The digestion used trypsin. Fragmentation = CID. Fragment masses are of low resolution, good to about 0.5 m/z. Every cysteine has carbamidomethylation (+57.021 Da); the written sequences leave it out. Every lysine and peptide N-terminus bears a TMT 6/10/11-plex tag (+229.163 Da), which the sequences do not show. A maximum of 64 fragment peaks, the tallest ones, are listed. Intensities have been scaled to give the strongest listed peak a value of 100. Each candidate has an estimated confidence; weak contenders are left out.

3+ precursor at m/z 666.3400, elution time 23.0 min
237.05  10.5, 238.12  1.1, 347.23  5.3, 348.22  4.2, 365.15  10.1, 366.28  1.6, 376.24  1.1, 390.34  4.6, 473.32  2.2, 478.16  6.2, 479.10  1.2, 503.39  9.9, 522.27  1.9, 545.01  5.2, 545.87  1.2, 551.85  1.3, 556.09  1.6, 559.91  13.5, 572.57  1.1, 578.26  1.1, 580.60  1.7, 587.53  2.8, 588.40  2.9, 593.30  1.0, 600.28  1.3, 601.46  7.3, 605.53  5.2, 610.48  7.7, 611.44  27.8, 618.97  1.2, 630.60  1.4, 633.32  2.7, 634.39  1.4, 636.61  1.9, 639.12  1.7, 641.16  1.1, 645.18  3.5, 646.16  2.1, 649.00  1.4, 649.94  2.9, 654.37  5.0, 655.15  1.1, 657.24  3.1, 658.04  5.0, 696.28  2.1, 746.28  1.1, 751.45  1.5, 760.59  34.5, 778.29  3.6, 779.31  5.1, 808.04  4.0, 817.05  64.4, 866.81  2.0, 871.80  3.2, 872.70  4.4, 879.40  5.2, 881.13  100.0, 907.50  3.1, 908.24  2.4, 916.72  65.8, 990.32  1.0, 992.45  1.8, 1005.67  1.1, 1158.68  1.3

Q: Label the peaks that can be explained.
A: y2+ at 237.05; y3+ at 365.15; y4+ at 478.16; y7+ at 778.29; y8+ at 879.40; y9+ at 992.45; b5+ at 779.31; b5++ at 390.34; b7++ at 503.39; b8++ at 559.91; b9++ at 610.48; b11++ at 696.28; b12++ at 760.59; b13++ at 817.05; b14++ at 881.13; b15++ at 916.72; y6-H2O+ at 645.18; b13-H2O++ at 808.04; b15-H2O++ at 907.50; y3+ isotope at 366.28; y4+ isotope at 479.10

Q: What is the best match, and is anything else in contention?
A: IHNANPELTDGQIQAM[+15.9949] (0.99)